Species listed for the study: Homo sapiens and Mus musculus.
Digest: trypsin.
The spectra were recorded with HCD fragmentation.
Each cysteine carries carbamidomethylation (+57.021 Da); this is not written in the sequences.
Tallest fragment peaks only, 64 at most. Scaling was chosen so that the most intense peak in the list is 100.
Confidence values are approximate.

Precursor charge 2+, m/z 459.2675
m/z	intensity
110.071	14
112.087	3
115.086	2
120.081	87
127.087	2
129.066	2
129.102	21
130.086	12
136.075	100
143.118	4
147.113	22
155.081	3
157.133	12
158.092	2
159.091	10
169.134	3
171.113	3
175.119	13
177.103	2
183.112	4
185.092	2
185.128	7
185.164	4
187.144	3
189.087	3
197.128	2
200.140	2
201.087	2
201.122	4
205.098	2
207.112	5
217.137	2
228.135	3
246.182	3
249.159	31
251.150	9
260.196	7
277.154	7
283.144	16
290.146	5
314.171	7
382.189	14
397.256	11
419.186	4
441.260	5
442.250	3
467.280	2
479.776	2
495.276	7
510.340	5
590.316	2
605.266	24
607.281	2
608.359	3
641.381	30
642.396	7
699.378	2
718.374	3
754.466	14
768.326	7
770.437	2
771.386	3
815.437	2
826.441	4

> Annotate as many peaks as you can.
147.113 [y1 +K], 260.196 [y2 +L], 397.256 [y3 +H], 510.340 [y4 +I], 641.381 [y5 +M], 754.466 [y6 +L], 277.154 [b2 +YL], 129.102 [y1-18], 130.086 [y1-17], 249.159 [a2], 251.150 [internal IH], 382.189 [internal MIH], 495.276 [internal LMIH], 110.071 [Imm-H], 136.075 [Imm-Y]

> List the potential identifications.
1. YLMIHLK [99%]

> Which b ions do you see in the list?
b2.

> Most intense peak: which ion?
The annotation at m/z 136.075 is Imm-Y, which stands for the immonium ion of tyrosine.

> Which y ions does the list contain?
y1, y2, y3, y4, y5 and y6.